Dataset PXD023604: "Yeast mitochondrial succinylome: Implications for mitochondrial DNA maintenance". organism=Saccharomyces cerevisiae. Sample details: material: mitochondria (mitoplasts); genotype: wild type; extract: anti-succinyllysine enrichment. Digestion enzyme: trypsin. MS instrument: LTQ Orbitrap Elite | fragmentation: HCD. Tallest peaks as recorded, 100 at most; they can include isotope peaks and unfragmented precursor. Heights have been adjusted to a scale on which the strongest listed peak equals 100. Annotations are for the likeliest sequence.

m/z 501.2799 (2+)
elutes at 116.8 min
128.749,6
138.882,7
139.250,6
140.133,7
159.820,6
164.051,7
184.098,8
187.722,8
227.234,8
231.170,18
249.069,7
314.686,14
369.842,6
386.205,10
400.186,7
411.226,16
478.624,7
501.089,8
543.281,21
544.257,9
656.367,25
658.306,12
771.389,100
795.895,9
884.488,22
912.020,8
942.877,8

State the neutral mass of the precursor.
The value is 1000.545 Da, the product of (m/z − 1.00728) and 2.

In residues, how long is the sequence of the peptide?
Number of residues: 8.

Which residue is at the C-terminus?
That is valine (V).

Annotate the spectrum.
* 231.170 = y_2
* 543.281 = b_4
* 656.367 = b_5
* 771.389 = b_6
* 386.205 = b_6(2+)
* 884.488 = b_7
* 411.226 = b_3-H2O

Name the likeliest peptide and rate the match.
- ISK(succ)NIDIV (0.90)

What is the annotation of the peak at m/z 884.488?
At m/z 884.488: b_7, corresponding to the first 7 residues (ISKNIDI), charge 1+.

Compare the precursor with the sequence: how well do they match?
The deviation from the calculated m/z of 501.2793 is +1.2 ppm.

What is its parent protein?
Dihydroxy-acid dehydratase, mitochondrial (ILV3, P39522), residues 181 to 188.

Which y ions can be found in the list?
y2.